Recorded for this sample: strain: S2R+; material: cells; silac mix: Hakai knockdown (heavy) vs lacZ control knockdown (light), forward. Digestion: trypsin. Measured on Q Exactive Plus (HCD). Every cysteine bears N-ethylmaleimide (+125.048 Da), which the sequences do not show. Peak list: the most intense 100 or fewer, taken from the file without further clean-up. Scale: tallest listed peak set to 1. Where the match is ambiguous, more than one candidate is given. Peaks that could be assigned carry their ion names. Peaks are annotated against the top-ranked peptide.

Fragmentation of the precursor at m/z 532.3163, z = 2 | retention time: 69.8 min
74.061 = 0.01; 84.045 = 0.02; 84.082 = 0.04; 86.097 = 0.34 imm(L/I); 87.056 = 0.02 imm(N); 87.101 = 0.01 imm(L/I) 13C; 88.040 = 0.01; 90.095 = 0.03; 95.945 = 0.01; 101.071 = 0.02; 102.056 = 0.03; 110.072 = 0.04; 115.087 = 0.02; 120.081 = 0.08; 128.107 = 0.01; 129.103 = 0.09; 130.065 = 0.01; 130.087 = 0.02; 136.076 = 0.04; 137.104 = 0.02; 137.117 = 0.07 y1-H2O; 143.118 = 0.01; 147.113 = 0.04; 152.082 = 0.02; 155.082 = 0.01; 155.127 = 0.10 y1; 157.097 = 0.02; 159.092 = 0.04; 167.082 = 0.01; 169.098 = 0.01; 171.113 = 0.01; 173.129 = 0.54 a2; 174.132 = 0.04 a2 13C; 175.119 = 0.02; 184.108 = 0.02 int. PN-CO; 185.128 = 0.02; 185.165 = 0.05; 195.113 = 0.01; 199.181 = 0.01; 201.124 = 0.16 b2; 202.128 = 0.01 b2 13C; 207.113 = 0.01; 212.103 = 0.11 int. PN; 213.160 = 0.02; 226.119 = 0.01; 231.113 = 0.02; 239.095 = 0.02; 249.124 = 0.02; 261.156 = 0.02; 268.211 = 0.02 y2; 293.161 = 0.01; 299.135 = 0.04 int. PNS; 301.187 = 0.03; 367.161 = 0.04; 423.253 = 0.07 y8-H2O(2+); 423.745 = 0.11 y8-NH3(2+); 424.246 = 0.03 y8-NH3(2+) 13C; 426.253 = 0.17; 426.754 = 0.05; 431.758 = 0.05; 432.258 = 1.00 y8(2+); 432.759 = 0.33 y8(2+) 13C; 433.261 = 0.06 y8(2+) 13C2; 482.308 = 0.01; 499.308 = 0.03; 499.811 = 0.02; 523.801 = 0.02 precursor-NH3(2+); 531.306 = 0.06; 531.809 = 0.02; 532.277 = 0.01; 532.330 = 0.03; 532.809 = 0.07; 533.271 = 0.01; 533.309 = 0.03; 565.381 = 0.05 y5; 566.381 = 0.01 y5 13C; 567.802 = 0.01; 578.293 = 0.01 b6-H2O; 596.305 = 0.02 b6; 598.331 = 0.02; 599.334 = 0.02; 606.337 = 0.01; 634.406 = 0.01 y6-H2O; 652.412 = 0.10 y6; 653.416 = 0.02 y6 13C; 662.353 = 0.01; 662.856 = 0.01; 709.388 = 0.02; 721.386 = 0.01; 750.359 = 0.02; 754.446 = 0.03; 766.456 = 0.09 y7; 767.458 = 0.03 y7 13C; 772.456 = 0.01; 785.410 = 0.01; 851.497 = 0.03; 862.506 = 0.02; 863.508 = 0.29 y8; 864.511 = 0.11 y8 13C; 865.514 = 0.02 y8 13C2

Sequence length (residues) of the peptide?
Residues: 10.

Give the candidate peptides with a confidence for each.
SLPNSPSLLK(+8.01) (confidence 99%)

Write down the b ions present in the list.
b2 and b6.

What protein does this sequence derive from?
Isoform A of Electrogenic aspartate/glutamate antiporter Aralar, mitochondrial (Aralar, Q9VA73-2), residues 6 to 15; the same sequence is also encoded elsewhere (other genes: 1).

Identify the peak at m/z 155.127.
The peak at m/z 155.127 is the ion y1, which here means the last residue (K), charge 1+.

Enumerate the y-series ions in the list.
y1, y2, y5, y6, y7 and y8.